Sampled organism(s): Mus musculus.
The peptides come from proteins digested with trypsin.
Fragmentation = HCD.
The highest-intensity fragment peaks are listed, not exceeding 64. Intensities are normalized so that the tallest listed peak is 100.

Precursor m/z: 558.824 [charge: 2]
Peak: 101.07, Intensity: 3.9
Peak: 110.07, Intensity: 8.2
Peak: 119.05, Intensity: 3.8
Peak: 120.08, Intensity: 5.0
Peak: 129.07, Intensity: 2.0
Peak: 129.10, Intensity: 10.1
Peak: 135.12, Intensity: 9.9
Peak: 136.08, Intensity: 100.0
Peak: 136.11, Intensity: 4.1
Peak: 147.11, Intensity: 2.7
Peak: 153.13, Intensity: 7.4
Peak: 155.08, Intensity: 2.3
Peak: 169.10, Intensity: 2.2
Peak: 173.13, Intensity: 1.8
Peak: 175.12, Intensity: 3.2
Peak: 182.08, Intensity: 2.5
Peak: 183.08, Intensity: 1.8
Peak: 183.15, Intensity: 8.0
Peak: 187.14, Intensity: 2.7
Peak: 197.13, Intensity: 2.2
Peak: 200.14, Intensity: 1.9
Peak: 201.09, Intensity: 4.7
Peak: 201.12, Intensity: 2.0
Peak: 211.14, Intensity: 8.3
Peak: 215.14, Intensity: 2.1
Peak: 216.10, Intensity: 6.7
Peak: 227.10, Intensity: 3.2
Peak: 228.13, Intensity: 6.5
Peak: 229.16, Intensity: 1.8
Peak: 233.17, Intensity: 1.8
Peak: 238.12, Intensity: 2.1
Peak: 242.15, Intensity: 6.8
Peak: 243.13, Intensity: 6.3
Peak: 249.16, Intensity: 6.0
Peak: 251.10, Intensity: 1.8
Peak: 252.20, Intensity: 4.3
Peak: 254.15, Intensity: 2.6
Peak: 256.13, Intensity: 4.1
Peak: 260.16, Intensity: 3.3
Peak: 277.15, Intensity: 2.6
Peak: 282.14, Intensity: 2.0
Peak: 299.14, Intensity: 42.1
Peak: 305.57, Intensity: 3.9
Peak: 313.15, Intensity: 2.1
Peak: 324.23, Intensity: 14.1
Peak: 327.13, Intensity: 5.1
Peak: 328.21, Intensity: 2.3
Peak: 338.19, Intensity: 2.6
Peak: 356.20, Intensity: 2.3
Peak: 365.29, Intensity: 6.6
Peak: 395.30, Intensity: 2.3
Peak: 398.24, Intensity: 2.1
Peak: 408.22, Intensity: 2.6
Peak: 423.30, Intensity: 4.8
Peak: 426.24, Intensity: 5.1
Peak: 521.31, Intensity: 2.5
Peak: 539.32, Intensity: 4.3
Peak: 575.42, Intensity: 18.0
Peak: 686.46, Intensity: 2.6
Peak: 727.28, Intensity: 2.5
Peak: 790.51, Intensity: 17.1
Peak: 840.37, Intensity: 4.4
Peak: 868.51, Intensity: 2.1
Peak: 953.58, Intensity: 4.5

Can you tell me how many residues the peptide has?
Peptide length = 9 residues.

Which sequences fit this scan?
YYSQPILVK[+6.0201]
Estimated confidence: 99%
Lower-ranked matches: none close

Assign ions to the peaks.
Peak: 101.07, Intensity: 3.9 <imm Q>
Peak: 110.07, Intensity: 8.2 <?>
Peak: 119.05, Intensity: 3.8 <?>
Peak: 120.08, Intensity: 5.0 <?>
Peak: 129.07, Intensity: 2.0 <?>
Peak: 129.10, Intensity: 10.1 <?>
Peak: 135.12, Intensity: 9.9 <y1-H2O>
Peak: 136.08, Intensity: 100.0 <imm Y>
Peak: 136.11, Intensity: 4.1 <y1-NH3>
Peak: 147.11, Intensity: 2.7 <?>
Peak: 153.13, Intensity: 7.4 <y1>
Peak: 155.08, Intensity: 2.3 <?>
Peak: 169.10, Intensity: 2.2 <?>
Peak: 173.13, Intensity: 1.8 <?>
Peak: 175.12, Intensity: 3.2 <?>
Peak: 182.08, Intensity: 2.5 <?>
Peak: 183.08, Intensity: 1.8 <?>
Peak: 183.15, Intensity: 8.0 <internal PI-CO>
Peak: 187.14, Intensity: 2.7 <?>
Peak: 197.13, Intensity: 2.2 <?>
Peak: 200.14, Intensity: 1.9 <?>
Peak: 201.09, Intensity: 4.7 <?>
Peak: 201.12, Intensity: 2.0 <?>
Peak: 211.14, Intensity: 8.3 <internal PI>
Peak: 215.14, Intensity: 2.1 <?>
Peak: 216.10, Intensity: 6.7 <internal SQ>
Peak: 227.10, Intensity: 3.2 <?>
Peak: 228.13, Intensity: 6.5 <?>
Peak: 229.16, Intensity: 1.8 <?>
Peak: 233.17, Intensity: 1.8 <?>
Peak: 238.12, Intensity: 2.1 <?>
Peak: 242.15, Intensity: 6.8 <?>
Peak: 243.13, Intensity: 6.3 <?>
Peak: 249.16, Intensity: 6.0 <?>
Peak: 251.10, Intensity: 1.8 <internal YS>
Peak: 252.20, Intensity: 4.3 <y2>
Peak: 254.15, Intensity: 2.6 <?>
Peak: 256.13, Intensity: 4.1 <?>
Peak: 260.16, Intensity: 3.3 <?>
Peak: 277.15, Intensity: 2.6 <?>
Peak: 282.14, Intensity: 2.0 <?>
Peak: 299.14, Intensity: 42.1 <a2>
Peak: 305.57, Intensity: 3.9 <?>
Peak: 313.15, Intensity: 2.1 <internal SQP>
Peak: 324.23, Intensity: 14.1 <internal PIL>
Peak: 327.13, Intensity: 5.1 <b2>
Peak: 328.21, Intensity: 2.3 <?>
Peak: 338.19, Intensity: 2.6 <?>
Peak: 356.20, Intensity: 2.3 <?>
Peak: 365.29, Intensity: 6.6 <y3>
Peak: 395.30, Intensity: 2.3 <?>
Peak: 398.24, Intensity: 2.1 <?>
Peak: 408.22, Intensity: 2.6 <?>
Peak: 423.30, Intensity: 4.8 <internal PILV>
Peak: 426.24, Intensity: 5.1 <internal SQPI>
Peak: 521.31, Intensity: 2.5 <?>
Peak: 539.32, Intensity: 4.3 <?>
Peak: 575.42, Intensity: 18.0 <y5>
Peak: 686.46, Intensity: 2.6 <y6-NH3>
Peak: 727.28, Intensity: 2.5 <?>
Peak: 790.51, Intensity: 17.1 <y7>
Peak: 840.37, Intensity: 4.4 <?>
Peak: 868.51, Intensity: 2.1 <?>
Peak: 953.58, Intensity: 4.5 <y8>

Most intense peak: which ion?
m/z 136.08 is due to imm Y, that is, the immonium ion of tyrosine.

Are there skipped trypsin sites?
There are none.

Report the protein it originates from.
Myosin-binding protein C, slow-type (Mybpc1, A0A571BEN1), residues 792 to 800.

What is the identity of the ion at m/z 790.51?
m/z 790.51: y7, the last 7 residues (SQPILVK), charge 1+.